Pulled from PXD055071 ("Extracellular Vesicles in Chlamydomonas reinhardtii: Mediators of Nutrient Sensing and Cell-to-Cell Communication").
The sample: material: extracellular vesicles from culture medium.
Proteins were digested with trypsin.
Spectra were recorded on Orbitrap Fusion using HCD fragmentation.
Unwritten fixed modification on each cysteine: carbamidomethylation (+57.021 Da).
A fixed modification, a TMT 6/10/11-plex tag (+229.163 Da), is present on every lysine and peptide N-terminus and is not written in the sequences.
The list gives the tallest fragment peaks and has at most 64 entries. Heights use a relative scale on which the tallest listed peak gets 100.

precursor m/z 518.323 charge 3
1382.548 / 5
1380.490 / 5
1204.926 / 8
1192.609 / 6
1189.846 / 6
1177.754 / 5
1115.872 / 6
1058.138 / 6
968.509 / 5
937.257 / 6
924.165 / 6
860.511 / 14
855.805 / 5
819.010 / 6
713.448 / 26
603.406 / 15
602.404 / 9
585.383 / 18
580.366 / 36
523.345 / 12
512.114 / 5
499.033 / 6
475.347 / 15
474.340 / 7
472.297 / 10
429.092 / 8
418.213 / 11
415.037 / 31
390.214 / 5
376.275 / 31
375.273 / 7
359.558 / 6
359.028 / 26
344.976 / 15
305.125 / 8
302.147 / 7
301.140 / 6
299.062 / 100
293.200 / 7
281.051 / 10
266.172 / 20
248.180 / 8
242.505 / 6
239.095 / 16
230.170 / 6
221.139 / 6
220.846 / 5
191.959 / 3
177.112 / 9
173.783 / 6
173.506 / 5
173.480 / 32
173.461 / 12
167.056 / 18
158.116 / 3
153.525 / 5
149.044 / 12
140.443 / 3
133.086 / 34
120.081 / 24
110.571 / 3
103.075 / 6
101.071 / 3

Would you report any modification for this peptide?
No reportable modification.

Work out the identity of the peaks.
101.071 is immonium Q, 120.081 is immonium F, 230.170 is tag ion, 376.275 is y1, 472.297 is b2, 523.345 is y2, 580.366 is y3, 585.383 is b3, 713.448 is b4, 860.511 is b5

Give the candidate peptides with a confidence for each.
ELIQFLGFK (0.99)